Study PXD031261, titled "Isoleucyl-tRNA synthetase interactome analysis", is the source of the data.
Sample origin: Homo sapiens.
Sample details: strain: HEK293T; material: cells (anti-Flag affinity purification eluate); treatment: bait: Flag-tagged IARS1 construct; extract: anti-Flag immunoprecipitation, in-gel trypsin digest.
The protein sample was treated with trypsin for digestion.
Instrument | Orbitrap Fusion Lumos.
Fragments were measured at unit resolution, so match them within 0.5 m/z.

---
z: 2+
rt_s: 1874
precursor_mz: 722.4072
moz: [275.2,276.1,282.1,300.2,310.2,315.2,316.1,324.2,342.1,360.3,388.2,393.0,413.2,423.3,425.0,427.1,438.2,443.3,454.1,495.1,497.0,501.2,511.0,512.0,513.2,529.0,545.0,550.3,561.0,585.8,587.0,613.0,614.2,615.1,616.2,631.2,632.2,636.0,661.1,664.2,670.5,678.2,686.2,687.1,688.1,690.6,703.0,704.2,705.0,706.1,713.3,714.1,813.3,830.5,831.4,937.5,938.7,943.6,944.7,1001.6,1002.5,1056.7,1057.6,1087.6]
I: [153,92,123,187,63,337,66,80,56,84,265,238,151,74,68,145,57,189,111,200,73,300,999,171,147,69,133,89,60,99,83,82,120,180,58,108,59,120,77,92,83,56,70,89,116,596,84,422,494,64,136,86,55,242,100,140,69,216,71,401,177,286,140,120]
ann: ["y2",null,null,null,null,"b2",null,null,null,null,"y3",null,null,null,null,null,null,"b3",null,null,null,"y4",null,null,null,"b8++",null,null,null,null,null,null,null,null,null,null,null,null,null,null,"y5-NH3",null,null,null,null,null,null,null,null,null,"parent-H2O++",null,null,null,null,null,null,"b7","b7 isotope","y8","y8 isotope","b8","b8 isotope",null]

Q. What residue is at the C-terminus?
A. Lysine, K.

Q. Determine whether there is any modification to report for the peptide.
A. None.

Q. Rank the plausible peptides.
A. WKKADQWLLQK (prob. 95%)

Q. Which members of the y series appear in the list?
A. y2, y3, y4 and y8.

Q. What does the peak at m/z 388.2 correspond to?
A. m/z 388.2 represents y3, namely the last 3 residues (LQK), charge 1+.

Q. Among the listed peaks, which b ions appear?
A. b2, b3, b7 and b8.

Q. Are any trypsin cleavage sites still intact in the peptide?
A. The chain stayed uncut after K2 and K3, which makes 2.